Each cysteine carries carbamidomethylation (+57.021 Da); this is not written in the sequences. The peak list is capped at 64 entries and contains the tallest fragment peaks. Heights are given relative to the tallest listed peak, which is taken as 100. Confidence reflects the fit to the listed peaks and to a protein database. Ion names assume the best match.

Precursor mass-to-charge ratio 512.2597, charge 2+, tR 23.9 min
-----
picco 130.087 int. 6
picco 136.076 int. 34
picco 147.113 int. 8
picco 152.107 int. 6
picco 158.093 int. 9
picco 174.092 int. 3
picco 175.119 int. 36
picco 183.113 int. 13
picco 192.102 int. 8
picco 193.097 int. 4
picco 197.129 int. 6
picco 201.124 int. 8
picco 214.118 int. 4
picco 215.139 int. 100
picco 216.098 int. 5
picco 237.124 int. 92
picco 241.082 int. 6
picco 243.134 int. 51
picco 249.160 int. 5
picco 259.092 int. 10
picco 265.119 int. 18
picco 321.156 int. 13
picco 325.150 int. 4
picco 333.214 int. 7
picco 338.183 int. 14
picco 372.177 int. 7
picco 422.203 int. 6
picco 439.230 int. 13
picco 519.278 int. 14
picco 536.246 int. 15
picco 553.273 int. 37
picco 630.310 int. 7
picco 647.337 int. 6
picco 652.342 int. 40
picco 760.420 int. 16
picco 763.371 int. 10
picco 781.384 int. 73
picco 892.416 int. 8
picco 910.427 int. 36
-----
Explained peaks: 136.076 = Imm-Y, 158.093 = y1-NH3, 175.119 = y1, 214.118 = int VN, 215.139 = a2, 216.098 = int NT, 241.082 = int EE-H2O, 243.134 = b2, 259.092 = int EE, 321.156 = y2-NH3, 338.183 = y2, 372.177 = b3, 422.203 = y3-NH3, 439.230 = y3, 536.246 = y4-NH3, 553.273 = y4, 652.342 = y5, 763.371 = y6-H2O, 781.384 = y6, 892.416 = y7-H2O, 910.427 = y7
Plausible peptides:
  LEEVNTYR	confident, 99%
Calculated monoisotopic mass: 1022.5033 Da | Precursor error: +1.5 ppm | Explained intensity: 69% | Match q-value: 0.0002 | Protein's organism: Equus caballus
Probably co-isolated: TYLQGESVK, 2+, precursor 512.77. Ions: 147.113 = y1, 265.119 = b2, 333.214 = y3, 519.278 = y5, 647.337 = y6, 760.420 = y7

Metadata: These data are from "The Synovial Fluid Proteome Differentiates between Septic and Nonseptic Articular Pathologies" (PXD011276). Source organism: Equus caballus. Digested with trypsin. Spectra were acquired on Q Exactive.